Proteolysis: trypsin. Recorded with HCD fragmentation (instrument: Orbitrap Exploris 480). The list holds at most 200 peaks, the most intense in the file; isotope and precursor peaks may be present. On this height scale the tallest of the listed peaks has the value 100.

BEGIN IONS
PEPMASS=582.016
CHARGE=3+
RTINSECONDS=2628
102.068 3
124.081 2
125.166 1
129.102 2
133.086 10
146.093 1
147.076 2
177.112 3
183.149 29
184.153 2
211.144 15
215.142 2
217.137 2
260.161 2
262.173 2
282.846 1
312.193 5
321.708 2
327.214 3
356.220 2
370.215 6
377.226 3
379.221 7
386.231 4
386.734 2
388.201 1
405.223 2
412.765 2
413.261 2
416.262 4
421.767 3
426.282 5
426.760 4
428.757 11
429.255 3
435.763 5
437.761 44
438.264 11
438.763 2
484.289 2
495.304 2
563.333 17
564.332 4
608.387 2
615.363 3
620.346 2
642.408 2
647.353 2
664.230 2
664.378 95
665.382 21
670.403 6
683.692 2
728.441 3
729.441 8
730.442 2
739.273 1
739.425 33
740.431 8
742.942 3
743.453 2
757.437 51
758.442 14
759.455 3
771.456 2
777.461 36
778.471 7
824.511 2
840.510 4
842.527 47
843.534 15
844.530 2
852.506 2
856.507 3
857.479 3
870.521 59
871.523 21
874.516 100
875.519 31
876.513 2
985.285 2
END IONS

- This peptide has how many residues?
  15 residues in total.

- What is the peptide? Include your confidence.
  {"AVRVPFSLPITFRLQ": "99%"}

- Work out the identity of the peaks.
  147.076  y1
183.149  int. LP-CO
184.153  int. LP-CO M+1
211.144  int. LP
260.161  y2
262.173  b5++
312.193  int. PIT
327.214  b3
370.215  b7-H2O++
379.221  b7++
405.223  int. TFR
416.262  y3
426.282  b4
426.760  b8-H2O++
428.757  y7-H2O++
429.255  y7-H2O++ M+1
435.763  b8++
437.761  y7++
438.264  y7++ M+1
438.763  y7++ M+2
484.289  b9++
563.333  y4
564.332  y4 M+1
615.363  int. PITFR
642.408  a6
647.353  y5-NH3
664.378  y5
665.382  y5 M+1
670.403  b6
728.441  int. PITFRL
729.441  a7
730.442  a7 M+1
739.425  b7-H2O
740.431  b7-H2O M+1
742.942  b13++
757.437  b7
758.442  b7 M+1
759.455  y6-H2O
777.461  y6
778.471  y6 M+1
842.527  a8
843.534  a8 M+1
844.530  a8 M+2
852.506  b8-H2O
856.507  y7-H2O
870.521  b8
871.523  b8 M+1
874.516  y7
875.519  y7 M+1

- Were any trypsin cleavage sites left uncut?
  2 found, after R3 and R13.

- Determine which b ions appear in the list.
  b3, b4, b5, b6, b7, b8, b9 and b13.

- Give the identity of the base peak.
  It is y7 at m/z 874.516: the last 7 residues (PITFRLQ), charge 1+.